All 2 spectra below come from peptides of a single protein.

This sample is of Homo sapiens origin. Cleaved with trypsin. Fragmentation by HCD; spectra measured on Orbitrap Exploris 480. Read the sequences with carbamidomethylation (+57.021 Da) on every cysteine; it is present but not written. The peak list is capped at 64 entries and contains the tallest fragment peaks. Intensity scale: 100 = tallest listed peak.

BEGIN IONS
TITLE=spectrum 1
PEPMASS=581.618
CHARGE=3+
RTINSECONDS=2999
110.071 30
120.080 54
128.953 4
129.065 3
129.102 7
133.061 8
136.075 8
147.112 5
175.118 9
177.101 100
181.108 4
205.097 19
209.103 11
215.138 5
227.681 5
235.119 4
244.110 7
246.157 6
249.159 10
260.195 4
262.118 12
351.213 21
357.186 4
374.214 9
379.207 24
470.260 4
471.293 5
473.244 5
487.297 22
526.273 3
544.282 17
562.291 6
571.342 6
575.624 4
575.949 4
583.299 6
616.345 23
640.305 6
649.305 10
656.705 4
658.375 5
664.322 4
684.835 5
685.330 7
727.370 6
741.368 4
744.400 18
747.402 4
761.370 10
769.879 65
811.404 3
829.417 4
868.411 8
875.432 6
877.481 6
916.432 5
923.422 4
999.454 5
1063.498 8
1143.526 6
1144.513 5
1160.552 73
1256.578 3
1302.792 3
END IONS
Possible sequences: {"GFGLAHPGMMQELQAR": "firm"}
Peak identities: immonium H 110.071, immonium F 120.080, y(1) 175.118, a(2) 177.101, internal-AH-CO 181.108, b(2) 205.097, internal-AH 209.103, internal-HP 235.119, b(3)-H2O 244.110, y(2) 246.157, b(3) 262.118, b(4)-H2O 357.186, y(3) 374.214, internal-GLAH 379.207, y(4) 487.297, parent-H2O³⁺ 575.624, parent-NH3³⁺ 575.949, b(6) 583.299, y(5) 616.345, y(11)-H2O²⁺ 640.305, y(11)²⁺ 649.305, y(12)²⁺ 684.835, b(13)²⁺ 685.330, y(6)-NH3 727.370, y(13)²⁺ 741.368, y(6) 744.400, y(14)-NH3²⁺ 761.370, y(14)²⁺ 769.879, b(9) 868.411, y(7) 875.432, b(10) 999.454, y(9) 1063.498, y(10)-NH3 1143.526, y(10) 1160.552

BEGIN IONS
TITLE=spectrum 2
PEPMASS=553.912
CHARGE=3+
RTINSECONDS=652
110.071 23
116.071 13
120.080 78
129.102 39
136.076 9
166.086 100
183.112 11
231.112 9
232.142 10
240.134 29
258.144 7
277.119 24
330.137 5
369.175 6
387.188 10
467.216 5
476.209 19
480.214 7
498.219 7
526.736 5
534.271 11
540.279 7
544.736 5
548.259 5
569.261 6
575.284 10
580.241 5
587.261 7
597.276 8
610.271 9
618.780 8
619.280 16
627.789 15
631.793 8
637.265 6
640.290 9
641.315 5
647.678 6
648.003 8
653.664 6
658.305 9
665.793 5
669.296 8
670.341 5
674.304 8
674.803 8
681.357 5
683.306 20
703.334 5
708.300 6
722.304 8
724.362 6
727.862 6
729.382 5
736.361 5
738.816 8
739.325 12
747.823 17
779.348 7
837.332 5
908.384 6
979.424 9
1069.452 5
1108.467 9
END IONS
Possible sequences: {"EKEEAAAGEHAGGQEF": "firm"}
Peak identities: immonium H 110.071, immonium F 120.080, y(1) 166.086, b(2)-H2O 240.134, b(2) 258.144, y(2)-H2O 277.119, b(3)-H2O 369.175, b(3) 387.188, y(4) 480.214, b(4)-H2O 498.219, b(10)²⁺ 526.736, b(5)-H2O 569.261, b(5) 587.261, b(13)-H2O²⁺ 610.271, b(13)²⁺ 619.280, y(13)²⁺ 637.265, b(6)-H2O 640.290, b(6) 658.305, b(14)-H2O²⁺ 674.304, b(14)-NH3²⁺ 674.803, b(14)²⁺ 683.306, b(15)-H2O²⁺ 738.816, b(15)-NH3²⁺ 739.325, b(15)²⁺ 747.823

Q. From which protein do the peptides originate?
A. Apolipoprotein B receptor (APOBR, Q0VD83).

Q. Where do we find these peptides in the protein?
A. EKEEAAAGEHAGGQEF (794-809), GFGLAHPGMMQELQAR (1075-1090).

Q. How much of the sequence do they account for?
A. 3% (32 of 1097 residues).